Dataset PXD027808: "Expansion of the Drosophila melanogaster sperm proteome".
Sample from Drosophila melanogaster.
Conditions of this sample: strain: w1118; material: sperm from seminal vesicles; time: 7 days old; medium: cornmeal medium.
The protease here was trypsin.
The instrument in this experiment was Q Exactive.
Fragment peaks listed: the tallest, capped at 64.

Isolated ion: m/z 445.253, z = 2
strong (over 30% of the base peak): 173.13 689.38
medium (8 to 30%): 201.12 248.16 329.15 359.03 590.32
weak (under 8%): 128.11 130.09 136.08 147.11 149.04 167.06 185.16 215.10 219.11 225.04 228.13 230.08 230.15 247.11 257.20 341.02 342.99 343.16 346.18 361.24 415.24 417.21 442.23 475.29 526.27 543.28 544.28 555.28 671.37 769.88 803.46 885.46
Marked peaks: 130.09 y1-NH3 | 147.11 y1 | 173.13 a2 | 201.12 b2 | 215.10 internal VD | 228.13 internal NL | 230.08 internal DN | 230.15 y2-H2O | 248.16 y2 | 329.15 internal VDN | 343.16 internal DNL | 361.24 y3 | 442.23 internal LVDN | 475.29 y4 | 590.32 y5 | 671.37 y6-H2O | 689.38 y6
Suggested sequence: SLVDNLTK - very strong, 99%
Mods: none | Theoretical neutral mass: 888.4916 Da | Matched intensity: 76% | From protein: Dynein heavy chain at 16F (Dhc16F, Q9VWZ3) | Observed mass: 888.491 Da